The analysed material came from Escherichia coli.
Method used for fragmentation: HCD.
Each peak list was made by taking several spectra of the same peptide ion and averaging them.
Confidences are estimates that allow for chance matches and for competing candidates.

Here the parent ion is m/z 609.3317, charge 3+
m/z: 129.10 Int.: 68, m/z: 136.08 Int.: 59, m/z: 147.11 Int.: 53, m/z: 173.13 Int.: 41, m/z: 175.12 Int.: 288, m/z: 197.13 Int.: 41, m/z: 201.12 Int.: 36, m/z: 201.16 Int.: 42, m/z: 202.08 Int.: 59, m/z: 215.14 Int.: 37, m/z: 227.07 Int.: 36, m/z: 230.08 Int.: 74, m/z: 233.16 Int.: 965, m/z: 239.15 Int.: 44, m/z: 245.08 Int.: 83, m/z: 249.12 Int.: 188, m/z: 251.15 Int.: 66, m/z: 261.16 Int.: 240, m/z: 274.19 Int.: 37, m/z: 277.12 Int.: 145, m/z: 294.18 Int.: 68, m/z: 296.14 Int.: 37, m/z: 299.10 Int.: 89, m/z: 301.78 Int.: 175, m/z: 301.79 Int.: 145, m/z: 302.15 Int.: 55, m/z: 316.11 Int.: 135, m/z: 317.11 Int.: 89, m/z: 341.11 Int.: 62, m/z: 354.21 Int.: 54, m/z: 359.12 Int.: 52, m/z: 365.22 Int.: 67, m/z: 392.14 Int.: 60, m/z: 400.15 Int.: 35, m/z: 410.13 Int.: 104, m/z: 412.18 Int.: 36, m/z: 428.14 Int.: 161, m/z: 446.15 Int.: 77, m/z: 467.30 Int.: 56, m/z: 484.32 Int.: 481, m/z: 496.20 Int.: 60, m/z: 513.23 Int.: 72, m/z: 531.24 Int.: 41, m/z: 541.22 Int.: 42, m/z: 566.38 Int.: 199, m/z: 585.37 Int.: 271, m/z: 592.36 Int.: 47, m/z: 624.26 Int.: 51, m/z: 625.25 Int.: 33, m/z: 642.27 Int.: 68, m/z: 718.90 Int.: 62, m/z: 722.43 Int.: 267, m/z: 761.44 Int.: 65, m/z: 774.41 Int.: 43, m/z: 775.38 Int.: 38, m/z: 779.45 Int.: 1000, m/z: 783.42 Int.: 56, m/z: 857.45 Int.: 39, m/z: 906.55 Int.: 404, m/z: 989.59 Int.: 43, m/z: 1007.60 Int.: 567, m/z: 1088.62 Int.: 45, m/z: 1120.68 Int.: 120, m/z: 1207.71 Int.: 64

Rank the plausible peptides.
  IFEDNSLTI[Methyl]GHTPLVR [very strong]

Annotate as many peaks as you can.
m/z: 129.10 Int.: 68 ?, m/z: 136.08 Int.: 59 ?, m/z: 147.11 Int.: 53 ?, m/z: 173.13 Int.: 41 internal-SL-CO, m/z: 175.12 Int.: 288 y1+, m/z: 197.13 Int.: 41 internal-LT-H2O, m/z: 201.12 Int.: 36 internal-SL, m/z: 201.16 Int.: 42 ?, m/z: 202.08 Int.: 59 internal-NS, m/z: 215.14 Int.: 37 internal-LT, m/z: 227.07 Int.: 36 internal-ED-H2O, m/z: 230.08 Int.: 74 internal-DN, m/z: 233.16 Int.: 965 a2+, m/z: 239.15 Int.: 44 ?, m/z: 245.08 Int.: 83 internal-ED, m/z: 249.12 Int.: 188 internal-FE-CO, m/z: 251.15 Int.: 66 ?, m/z: 261.16 Int.: 240 b2+, m/z: 274.19 Int.: 37 y2+, m/z: 277.12 Int.: 145 internal-FE, m/z: 294.18 Int.: 68 ?, m/z: 296.14 Int.: 37 internal-GHT, m/z: 299.10 Int.: 89 internal-DNS-H2O, m/z: 301.78 Int.: 175 ?, m/z: 301.79 Int.: 145 ?, m/z: 302.15 Int.: 55 ?, m/z: 316.11 Int.: 135 ?, m/z: 317.11 Int.: 89 internal-DNS, m/z: 341.11 Int.: 62 internal-EDN-H2O, m/z: 354.21 Int.: 54 ?, m/z: 359.12 Int.: 52 internal-EDN, m/z: 365.22 Int.: 67 ?, m/z: 392.14 Int.: 60 internal-FED, m/z: 400.15 Int.: 35 ?, m/z: 410.13 Int.: 104 ?, m/z: 412.18 Int.: 36 ?, m/z: 428.14 Int.: 161 ?, m/z: 446.15 Int.: 77 internal-EDNS, m/z: 467.30 Int.: 56 y4-NH3+, m/z: 484.32 Int.: 481 y4+, m/z: 496.20 Int.: 60 ?, m/z: 513.23 Int.: 72 ?, m/z: 531.24 Int.: 41 ?, m/z: 541.22 Int.: 42 ?, m/z: 566.38 Int.: 199 ?, m/z: 585.37 Int.: 271 y5+, m/z: 592.36 Int.: 47 ?, m/z: 624.26 Int.: 51 ?, m/z: 625.25 Int.: 33 ?, m/z: 642.27 Int.: 68 ?, m/z: 718.90 Int.: 62 y13++, m/z: 722.43 Int.: 267 y6+, m/z: 761.44 Int.: 65 y7-H2O+, m/z: 774.41 Int.: 43 y14-H2O++, m/z: 775.38 Int.: 38 ?, m/z: 779.45 Int.: 1000 y7+, m/z: 783.42 Int.: 56 y14++, m/z: 857.45 Int.: 39 ?, m/z: 906.55 Int.: 404 y8+, m/z: 989.59 Int.: 43 y9-H2O+, m/z: 1007.60 Int.: 567 y9+, m/z: 1088.62 Int.: 45 ?, m/z: 1120.68 Int.: 120 y10+, m/z: 1207.71 Int.: 64 y11+

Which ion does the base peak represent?
m/z 779.45 is identified as y7+, representing the last 7 residues (GHTPLVR), charge 1+.

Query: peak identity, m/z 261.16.
The ion observed at m/z 261.16 is b2+. It represents the first 2 residues (IF), charge 1+.